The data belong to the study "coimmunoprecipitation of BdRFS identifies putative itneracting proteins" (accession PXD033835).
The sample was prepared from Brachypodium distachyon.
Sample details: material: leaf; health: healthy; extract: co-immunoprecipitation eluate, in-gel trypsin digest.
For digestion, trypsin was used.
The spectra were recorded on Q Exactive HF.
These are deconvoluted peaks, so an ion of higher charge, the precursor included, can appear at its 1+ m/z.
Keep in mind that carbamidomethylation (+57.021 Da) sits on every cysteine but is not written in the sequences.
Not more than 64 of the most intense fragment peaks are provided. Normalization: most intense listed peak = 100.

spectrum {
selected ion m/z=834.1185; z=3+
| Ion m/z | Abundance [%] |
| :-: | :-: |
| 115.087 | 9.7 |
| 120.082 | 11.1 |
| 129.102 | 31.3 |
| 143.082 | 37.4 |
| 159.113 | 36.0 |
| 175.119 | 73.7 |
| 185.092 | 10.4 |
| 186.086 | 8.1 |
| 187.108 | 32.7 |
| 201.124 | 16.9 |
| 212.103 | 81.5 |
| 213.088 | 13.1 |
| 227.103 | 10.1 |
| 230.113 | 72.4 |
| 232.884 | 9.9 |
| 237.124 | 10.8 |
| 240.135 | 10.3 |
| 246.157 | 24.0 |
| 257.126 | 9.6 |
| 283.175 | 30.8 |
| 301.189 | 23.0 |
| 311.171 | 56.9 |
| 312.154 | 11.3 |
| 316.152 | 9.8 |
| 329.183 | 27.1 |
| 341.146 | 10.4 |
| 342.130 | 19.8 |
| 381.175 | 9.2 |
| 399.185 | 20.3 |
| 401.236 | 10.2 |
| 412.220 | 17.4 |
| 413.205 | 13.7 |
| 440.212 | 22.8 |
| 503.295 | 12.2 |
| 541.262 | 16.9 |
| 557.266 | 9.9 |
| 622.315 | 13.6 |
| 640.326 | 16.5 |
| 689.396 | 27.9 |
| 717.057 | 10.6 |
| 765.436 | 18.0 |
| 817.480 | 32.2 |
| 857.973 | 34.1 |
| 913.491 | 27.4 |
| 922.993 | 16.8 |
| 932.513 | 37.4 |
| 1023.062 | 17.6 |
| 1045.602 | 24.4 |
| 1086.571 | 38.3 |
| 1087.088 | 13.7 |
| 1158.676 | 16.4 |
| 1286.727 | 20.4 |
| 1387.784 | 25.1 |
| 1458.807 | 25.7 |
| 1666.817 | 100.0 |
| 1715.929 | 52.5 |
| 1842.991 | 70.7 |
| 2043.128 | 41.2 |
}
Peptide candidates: {"AASVETVQGQAATGALLDKSVNTIR": "high, 99%"}
Mods: none; Molecular formula: C105H182N32O38; Calculated mass: 2499.3293 Da; Explained intensity: 73%; Cleavages seen: 17 of 24; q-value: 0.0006; Measured neutral mass: 2499.334 Da; Cleavage: one end was not made by the enzyme; Order not shown by the fragments: T6-V7, G9-Q10, G14-A15, S20-V21, N22-I24
Assigned peaks: 115.087 a2; 143.082 b2; 159.113 internal SV-CO; 175.119 y1; 186.086 internal QG; 187.108 internal SV; 201.124 internal TV; 212.103 b3-H2O; 230.113 b3; 257.126 internal GQA; 301.189 a4; 311.171 b4-H2O; 316.152 internal SVE; 329.183 b4; 440.212 b5-H2O; 503.295 y4; 541.262 b6-H2O; 640.326 b7-H2O; 689.396 y6; 765.436 y15²⁺; 817.480 y7; 857.973 y17²⁺; 913.491 y18-NH3²⁺; 932.513 y8; 1045.602 y9; 1086.571 y21²⁺; 1158.676 y10; 1286.727 y12; 1387.784 y13; 1458.807 y14; 1666.817 b18-NH3; 1842.991 y18; 2043.128 y20